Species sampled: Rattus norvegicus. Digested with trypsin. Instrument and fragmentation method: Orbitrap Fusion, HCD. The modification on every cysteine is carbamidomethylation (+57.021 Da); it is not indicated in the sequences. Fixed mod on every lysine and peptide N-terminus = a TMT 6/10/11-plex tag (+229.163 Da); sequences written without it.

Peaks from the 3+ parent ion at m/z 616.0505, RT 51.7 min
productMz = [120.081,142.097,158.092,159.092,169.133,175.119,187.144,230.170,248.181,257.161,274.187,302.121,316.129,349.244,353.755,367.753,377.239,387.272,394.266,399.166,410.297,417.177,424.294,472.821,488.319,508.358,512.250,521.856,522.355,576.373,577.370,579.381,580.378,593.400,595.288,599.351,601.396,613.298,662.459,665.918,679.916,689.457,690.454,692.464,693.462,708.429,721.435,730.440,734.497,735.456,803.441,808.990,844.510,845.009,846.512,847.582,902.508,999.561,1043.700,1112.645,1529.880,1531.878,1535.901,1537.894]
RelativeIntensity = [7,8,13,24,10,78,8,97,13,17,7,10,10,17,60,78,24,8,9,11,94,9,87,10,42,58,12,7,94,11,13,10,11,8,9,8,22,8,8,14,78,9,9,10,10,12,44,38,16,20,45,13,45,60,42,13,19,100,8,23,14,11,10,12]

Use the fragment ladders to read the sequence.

From precursor m/z 616.0505 and charge 3+, the neutral mass comes to 1845.130 Da.

The y-ion series, read from the C-terminus, with a start of 19.018 (water plus a proton):
y1 175.119: +156.101 = R
y2 274.187: +99.068 = V
y3 387.272: +113.085 = L/I
y4 488.319: +101.047 = T
y6 803.441: +315.122 = a gap that could be E + W
y7 902.508: +99.067 = V
y8 999.561: +97.053 = P
y9 1112.645: +113.084 = L/I
From the final y ion to the full peptide (MH+): 733.49 = a gap that could be F + K(+229.16), after taking off the terminal +229.16

Reading the b ions from the N-terminus, with a proton (1.007) as the start:
b1 377.239: +376.232 = F with the terminal +229.16
b2 734.497: +357.258 = K(+229.16)
b3 847.582: +113.085 = L/I
b5 1043.700: +196.118 = a gap that could be P + V

Sequence with mass gaps: FKLPV<gap 315.122>TLVR. Any L could be I.

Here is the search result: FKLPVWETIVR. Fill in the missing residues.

- WE: calculated 315.122, observed 315.122
Calculated mass 1845.128 Da; observed 1845.130 Da.

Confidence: almost certain
Labelled peaks:
m/z 120.081: imm. F
m/z 158.092: y1-NH3
m/z 159.092: imm. W
m/z 175.119: y1
m/z 230.170: cleaved tag
m/z 257.161: y2-NH3
m/z 274.187: y2
m/z 316.129: internal-WE
m/z 349.244: a1
m/z 367.753: b2(2+)
m/z 377.239: b1
m/z 387.272: y3
m/z 399.166: internal-WET-H2O
m/z 417.177: internal-WET
m/z 424.294: b3(2+)
m/z 472.821: b4(2+)
m/z 488.319: y4
m/z 512.250: internal-PVWE
m/z 522.355: b5(2+)
m/z 599.351: y5-H2O
m/z 613.298: internal-PVWET
m/z 679.916: b7(2+)
m/z 721.435: b8-H2O(2+)
m/z 730.440: b8(2+)
m/z 734.497: b2
m/z 735.456: y10(2+)
m/z 803.441: y6
m/z 847.582: b3
m/z 902.508: y7
m/z 999.561: y8
m/z 1043.700: b5
m/z 1112.645: y9